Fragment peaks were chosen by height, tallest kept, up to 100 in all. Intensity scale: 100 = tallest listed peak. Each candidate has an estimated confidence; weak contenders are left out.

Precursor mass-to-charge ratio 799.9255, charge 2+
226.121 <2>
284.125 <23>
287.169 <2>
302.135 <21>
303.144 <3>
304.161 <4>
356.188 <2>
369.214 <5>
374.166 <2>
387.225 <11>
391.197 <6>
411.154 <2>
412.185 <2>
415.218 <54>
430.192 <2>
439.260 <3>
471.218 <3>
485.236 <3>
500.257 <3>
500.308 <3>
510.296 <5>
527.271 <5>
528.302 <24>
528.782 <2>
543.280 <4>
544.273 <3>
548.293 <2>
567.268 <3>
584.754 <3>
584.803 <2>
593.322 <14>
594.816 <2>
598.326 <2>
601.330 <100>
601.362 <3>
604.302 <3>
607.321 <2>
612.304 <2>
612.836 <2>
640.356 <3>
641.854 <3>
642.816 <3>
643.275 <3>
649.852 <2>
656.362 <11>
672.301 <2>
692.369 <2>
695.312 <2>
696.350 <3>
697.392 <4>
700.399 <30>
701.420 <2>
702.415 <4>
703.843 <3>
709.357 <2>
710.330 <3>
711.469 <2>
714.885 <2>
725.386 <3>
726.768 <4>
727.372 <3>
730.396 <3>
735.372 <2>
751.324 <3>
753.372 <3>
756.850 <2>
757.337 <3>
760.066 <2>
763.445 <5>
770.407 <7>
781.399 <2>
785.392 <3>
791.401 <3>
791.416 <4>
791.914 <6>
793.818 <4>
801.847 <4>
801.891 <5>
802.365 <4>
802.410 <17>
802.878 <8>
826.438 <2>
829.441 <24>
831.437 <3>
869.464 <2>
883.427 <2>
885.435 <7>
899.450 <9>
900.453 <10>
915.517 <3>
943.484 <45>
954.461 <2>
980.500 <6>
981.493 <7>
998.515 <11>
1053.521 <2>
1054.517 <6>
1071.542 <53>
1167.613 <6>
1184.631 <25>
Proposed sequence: ATEIIQNEVPLSER
ID confidence: very high, 99%
Matched intensity: 68% | Backbone bonds with an ion: 9 of 13 | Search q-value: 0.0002 | Observed mass: 1597.836 Da
What each peak is: 284.13 -> b3-H2O, 302.14 -> b3, 304.16 -> y2, 374.17 -> y3-NH3, 387.23 -> a4, 391.20 -> y3, 415.22 -> b4, 471.22 -> internal QNEV, 485.24 -> internal IQNE, 500.31 -> a5, 510.30 -> b5-H2O, 527.27 -> y9-H2O²⁺, 528.30 -> b5, 601.33 -> y5, 640.36 -> y11-H2O²⁺, 656.36 -> b6, 700.40 -> y6, 753.37 -> b7-NH3, 770.41 -> b7, 791.42 -> p-NH3²⁺, 791.91 -> p-NH3²⁺+i, 829.44 -> y7, 899.45 -> b8, 943.48 -> y8, 980.50 -> b9-H2O, 981.49 -> b9-NH3, 998.52 -> b9, 1054.52 -> y9-NH3, 1071.54 -> y9, 1184.63 -> y10

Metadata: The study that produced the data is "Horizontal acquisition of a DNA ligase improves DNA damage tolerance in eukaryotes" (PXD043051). The sample was prepared from Adineta vaga. Sample details: material: whole animal soluble protein extract. The digestion used trypsin. Instrument used: timsTOF Pro.